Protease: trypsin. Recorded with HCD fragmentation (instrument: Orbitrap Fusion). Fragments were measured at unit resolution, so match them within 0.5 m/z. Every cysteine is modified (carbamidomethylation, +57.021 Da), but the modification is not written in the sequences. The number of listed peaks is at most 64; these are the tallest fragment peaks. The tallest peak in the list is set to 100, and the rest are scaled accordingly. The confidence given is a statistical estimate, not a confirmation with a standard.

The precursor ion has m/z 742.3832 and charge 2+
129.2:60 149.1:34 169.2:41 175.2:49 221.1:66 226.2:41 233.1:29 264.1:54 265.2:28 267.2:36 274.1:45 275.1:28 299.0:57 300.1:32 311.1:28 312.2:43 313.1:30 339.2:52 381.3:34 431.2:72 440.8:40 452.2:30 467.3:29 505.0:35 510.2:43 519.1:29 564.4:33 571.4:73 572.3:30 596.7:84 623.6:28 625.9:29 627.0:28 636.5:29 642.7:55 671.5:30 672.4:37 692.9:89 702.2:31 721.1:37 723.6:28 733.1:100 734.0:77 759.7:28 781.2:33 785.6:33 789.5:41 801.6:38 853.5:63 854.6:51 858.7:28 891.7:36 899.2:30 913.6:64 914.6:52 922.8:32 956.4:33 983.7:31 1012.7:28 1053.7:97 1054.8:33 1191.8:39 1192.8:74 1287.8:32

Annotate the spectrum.
175.2 [y1] | 571.4 [y5] | 672.4 [y6] | 785.6 [y7] | 913.6 [y8] | 1012.7 [y9] | 1287.8 [y11] | 692.9 [y12^2+] | 312.2 [b3] | 169.2 [a2] | 671.5 [a6] | 572.3 [y5 isotope]

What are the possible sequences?
VPDCVQLTPEAVR
Match confidence: 0.99